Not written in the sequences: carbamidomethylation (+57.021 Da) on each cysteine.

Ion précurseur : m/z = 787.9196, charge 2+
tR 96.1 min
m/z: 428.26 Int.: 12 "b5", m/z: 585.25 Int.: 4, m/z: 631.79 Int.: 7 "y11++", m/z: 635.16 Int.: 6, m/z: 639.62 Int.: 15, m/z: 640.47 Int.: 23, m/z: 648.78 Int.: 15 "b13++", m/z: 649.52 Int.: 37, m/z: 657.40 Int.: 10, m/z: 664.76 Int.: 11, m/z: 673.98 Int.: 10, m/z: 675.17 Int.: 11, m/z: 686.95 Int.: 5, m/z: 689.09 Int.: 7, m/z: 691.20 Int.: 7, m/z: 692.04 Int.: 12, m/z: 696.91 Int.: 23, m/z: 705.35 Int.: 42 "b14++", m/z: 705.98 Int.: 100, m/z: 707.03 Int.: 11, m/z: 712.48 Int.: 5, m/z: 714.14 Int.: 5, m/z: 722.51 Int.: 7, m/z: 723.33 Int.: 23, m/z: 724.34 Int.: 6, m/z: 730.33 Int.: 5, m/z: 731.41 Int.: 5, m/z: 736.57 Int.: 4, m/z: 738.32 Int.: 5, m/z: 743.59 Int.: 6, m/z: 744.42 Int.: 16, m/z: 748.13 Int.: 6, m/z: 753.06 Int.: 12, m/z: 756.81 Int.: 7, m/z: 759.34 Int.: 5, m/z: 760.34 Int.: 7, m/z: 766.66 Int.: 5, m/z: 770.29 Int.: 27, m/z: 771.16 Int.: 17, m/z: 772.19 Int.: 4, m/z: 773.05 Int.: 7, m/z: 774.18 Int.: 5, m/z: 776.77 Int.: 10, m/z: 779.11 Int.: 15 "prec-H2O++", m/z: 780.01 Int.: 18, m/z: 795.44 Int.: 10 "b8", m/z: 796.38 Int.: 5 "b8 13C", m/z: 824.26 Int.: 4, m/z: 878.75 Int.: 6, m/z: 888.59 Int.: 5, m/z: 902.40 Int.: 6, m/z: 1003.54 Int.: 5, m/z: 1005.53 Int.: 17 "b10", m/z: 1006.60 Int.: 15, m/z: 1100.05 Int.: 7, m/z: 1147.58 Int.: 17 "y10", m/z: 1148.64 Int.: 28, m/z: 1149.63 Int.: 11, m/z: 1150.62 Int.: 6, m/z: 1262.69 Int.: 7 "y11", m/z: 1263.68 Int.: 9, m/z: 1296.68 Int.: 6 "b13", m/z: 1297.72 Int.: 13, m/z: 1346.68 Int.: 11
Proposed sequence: AGLADPNRPIGSFLF
Confidence in the match: 99%
Also possible: none in contention
Molecular formula: C73H111N19O20 | Calculated monoisotopic mass: 1573.8253 Da | Mass error: -0.4 ppm | Backbone bonds with an ion: 6 of 14 | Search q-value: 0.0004 | Protein match: Chaperone protein ClpB (clpB, P63285) | Protein positions: 589-603 | Organism: Escherichia coli | Precursor neutral mass: 1573.825 Da | Order not fixed by the main ion series: A1-A4, P6-R8, P9-I10, G11-F13

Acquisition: In terms of species, the sample is from Escherichia coli. Sample details: method: C18 nanoLC, Orbitrap Fusion Lumos, positive mode, DDA CID. Cleavage enzyme: trypsin. Fragment ions were generated by CID. Fragment masses are of low resolution, good to about 0.5 m/z.